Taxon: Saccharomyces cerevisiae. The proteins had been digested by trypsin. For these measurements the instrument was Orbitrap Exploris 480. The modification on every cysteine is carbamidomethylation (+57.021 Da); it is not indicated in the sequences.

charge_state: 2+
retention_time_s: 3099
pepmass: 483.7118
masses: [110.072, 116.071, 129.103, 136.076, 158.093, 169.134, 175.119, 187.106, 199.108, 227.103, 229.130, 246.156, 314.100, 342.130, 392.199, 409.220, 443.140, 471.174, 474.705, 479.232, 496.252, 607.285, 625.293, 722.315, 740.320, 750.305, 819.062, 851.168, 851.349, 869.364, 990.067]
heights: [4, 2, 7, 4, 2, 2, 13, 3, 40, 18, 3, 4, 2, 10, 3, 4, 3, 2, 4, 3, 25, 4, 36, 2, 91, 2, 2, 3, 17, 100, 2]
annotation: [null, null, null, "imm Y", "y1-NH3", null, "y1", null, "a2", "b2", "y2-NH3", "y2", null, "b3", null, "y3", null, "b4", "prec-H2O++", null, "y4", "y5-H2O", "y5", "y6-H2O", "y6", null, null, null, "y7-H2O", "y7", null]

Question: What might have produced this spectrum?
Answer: {"PEDESYAR": 0.99}